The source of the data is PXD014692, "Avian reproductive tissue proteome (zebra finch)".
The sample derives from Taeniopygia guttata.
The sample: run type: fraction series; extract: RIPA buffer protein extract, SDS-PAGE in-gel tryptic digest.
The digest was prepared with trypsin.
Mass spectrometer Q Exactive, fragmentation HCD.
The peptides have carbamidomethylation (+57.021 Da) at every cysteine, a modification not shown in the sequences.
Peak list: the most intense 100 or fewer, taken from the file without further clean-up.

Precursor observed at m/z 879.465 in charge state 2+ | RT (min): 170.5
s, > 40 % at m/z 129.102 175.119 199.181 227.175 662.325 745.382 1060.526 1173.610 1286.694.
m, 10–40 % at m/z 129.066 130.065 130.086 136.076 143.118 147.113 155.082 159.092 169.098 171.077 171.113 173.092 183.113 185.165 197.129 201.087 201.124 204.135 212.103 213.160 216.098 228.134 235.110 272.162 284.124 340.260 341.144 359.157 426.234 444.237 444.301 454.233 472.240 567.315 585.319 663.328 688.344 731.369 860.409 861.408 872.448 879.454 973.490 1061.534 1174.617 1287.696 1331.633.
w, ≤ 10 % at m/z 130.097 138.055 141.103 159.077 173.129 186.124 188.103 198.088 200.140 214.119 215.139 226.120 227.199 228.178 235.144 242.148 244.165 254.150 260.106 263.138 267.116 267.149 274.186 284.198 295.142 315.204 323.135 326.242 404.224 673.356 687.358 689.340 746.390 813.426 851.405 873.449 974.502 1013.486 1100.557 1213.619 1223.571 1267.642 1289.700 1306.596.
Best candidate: EATGILLSIDGEDGIVR (prob. 99%)
Chemical formula: C75H128N20O28; Calculated monoisotopic mass: 1756.9207 Da; Backbone bonds with an ion: 10 of 16
Explained peaks:
ion	m/z
a2	173.092
y1	175.119
b2	201.087
int(TGI-H2O)	254.150
int(TGI)	272.162
y2	274.186
b3-H2O	284.124
int(GIL)	284.198
int(ILL)	340.260
b4-H2O	341.144
b4	359.157
b5-H2O	454.233
b5	472.240
b6-H2O	567.315
b6	585.319
y7	745.382
y7 M+1	746.390
y8	860.409
y8 M+1	861.408
y9	973.490
y9 M+1	974.502
y10	1060.526
y10 M+1	1061.534
y11	1173.610
y11 M+1	1174.617
y12	1286.694
y12 M+1	1287.696